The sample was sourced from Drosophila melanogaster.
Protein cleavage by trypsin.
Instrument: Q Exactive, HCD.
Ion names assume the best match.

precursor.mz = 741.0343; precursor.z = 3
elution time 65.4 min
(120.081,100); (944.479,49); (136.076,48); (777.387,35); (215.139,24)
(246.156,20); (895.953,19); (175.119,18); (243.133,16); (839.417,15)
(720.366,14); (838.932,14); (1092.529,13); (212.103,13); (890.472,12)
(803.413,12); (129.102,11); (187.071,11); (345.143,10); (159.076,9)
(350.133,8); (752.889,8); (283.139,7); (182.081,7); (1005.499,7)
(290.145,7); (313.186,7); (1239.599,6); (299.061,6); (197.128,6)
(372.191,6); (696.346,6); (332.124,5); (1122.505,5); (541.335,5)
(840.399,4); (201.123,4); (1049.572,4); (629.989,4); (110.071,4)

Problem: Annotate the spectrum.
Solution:
| m/z | ion |
|---|---|
| 175.119 | y(1) |
| 290.145 | y(2) |
| 1122.505 | y(10) |
| 696.346 | y(12) 2+ |
| 752.889 | y(13) 2+ |
| 803.413 | y(14) 2+ |
| 838.932 | y(15) 2+ |
| 895.953 | y(16) 2+ |
| 944.479 | y(17) 2+ |
| 629.989 | y(17) 3+ |
| 187.071 | b(2) |
| 159.076 | a(2) |
| 197.128 | internal TI-H2O |
| 212.103 | internal PN |
| 215.139 | internal TI |
| 283.139 | internal PNA |
| 120.081 | imm(F) |
| 136.076 | imm(Y) |

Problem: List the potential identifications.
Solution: DAFPNATIIRPADIYGSEDR
Confidence: 99%